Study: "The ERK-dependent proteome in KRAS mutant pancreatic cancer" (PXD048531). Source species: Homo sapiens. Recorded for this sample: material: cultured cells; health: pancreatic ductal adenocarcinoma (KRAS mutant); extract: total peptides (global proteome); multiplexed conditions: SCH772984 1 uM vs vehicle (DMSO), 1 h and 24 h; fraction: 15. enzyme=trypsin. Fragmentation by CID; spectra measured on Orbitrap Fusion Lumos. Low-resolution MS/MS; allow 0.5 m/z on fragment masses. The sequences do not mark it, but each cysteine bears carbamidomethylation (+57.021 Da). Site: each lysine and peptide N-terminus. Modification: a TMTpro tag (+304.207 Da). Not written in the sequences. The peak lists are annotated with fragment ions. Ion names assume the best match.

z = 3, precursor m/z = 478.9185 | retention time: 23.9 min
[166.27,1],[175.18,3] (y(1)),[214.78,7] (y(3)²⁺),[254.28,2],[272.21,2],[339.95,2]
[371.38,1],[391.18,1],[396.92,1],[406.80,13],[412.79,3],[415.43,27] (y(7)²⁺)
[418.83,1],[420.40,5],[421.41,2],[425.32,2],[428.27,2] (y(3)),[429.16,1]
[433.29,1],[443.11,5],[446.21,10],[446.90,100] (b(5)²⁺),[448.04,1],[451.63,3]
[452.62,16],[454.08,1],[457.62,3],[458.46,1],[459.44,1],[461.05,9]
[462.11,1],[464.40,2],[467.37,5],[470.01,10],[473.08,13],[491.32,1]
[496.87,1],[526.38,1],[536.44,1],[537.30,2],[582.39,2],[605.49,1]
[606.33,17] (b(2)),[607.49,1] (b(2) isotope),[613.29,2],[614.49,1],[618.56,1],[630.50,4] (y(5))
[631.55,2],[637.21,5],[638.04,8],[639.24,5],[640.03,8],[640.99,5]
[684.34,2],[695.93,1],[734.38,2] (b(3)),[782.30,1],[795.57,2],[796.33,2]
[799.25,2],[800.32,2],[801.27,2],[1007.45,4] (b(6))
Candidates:
1. WDQASDRPR: 99%
Modified residues: only the fixed ones; Molecular formula: C55[13C]7H96N18[15N]2O19; Mass error: +0.0 ppm; Explained intensity: 48%; Bond coverage: 6 of 8; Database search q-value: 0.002; Protein: Cullin-7 (CUL7, Q14999); Organism: Homo sapiens; Precursor neutral mass: 1433.734 Da; Order not shown by the fragments: W1-D2, R7-P8